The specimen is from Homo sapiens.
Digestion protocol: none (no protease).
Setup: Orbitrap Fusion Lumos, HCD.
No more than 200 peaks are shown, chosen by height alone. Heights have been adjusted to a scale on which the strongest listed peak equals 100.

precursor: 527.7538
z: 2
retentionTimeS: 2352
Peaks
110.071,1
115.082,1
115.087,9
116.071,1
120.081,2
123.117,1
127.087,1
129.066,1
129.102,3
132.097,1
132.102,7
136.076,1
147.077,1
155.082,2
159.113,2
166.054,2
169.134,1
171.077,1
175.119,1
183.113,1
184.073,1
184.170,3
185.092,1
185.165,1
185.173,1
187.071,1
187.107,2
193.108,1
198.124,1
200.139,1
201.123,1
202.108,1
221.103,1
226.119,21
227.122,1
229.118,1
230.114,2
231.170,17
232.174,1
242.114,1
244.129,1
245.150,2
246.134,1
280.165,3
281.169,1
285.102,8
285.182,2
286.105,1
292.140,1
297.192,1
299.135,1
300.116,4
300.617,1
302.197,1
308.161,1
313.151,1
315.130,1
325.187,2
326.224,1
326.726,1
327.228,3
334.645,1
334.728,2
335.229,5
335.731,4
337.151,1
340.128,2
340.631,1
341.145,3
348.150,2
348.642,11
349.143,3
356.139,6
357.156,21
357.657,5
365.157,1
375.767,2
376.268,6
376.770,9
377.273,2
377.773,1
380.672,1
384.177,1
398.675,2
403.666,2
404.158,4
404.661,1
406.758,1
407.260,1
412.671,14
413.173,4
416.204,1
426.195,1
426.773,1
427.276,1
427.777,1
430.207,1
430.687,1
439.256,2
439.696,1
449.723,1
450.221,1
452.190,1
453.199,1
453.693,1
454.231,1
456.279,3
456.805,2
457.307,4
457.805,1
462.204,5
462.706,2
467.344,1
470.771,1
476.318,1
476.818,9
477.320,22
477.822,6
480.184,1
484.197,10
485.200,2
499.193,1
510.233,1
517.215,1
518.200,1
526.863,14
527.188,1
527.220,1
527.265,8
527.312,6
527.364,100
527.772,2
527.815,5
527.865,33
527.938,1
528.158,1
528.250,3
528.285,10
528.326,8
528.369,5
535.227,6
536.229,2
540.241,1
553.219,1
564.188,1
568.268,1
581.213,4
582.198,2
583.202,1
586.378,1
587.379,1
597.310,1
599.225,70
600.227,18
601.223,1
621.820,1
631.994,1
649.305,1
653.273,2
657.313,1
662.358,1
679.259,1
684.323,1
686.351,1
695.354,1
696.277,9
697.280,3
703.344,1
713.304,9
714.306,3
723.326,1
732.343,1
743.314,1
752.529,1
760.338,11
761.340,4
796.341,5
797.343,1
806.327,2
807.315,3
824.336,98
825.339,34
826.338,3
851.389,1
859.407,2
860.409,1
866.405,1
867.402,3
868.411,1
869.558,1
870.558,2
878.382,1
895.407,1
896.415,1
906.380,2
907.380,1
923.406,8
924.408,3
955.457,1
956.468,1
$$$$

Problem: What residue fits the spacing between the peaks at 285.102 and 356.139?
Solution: Here the gap is 71.037, a match for alanine (A) with its residue mass of 71.037.

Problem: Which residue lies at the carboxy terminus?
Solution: L/I = leucine or isoleucine.

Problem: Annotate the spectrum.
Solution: 132.102 y1, 231.170 y2, 456.279 y4, 454.231 y8(2+), 285.102 b2, 356.139 b3, 484.197 b4, 599.225 b5, 300.116 b5(2+), 696.277 b6, 348.642 b6(2+), 824.336 b7, 412.671 b7(2+), 923.406 b8, 462.204 b8(2+), 439.256 y4-NH3, 221.103 b2-CH4SO, 292.140 b3-CH4SO, 535.227 b5-CH4SO, 581.213 b5-H2O, 582.198 b5-NH3, 340.128 b6-NH3(2+), 760.338 b7-CH4SO, 806.327 b7-H2O, 807.315 b7-NH3, 403.666 b7-H2O(2+), 404.158 b7-NH3(2+), 859.407 b8-CH4SO, 906.380 b8-NH3, 453.693 b8-NH3(2+), 796.341 a7, 895.407 a8, 198.124 internal PQ-CO, 226.119 internal PQ, 315.130 internal AQD, 325.187 internal PQV, 341.145 internal QDP, 452.190 internal HAQD, 110.071 imm. H, 227.122 internal PQ+i, 232.174 y2+i, 286.105 b2+i, 300.617 b5(2+)+i, 340.631 b6-NH3(2+)+i, 349.143 b6(2+)+i, 404.661 b7-NH3(2+)+i, 413.173 b7(2+)+i, 462.706 b8(2+)+i, 485.200 b4+i, 536.229 b5-CH4SO+i, 583.202 b5-NH3+i, 600.227 b5+i, 697.280 b6+i, 761.340 b7-CH4SO+i, 797.343 a7+i, 825.339 b7+i, 826.338 b7+2i, 860.409 b8-CH4SO+i, 896.415 a8+i, 907.380 b8-NH3+i, 924.408 b8+i

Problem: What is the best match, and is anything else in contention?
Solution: M(ox)HAQDPQVL - high, 99%

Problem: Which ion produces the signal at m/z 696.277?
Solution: The annotation at m/z 696.277 is b6, which stands for the first 6 residues (MHAQDP), charge 1+.

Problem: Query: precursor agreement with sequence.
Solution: A theoretical m/z of 527.7529 puts the error at +1.6 ppm.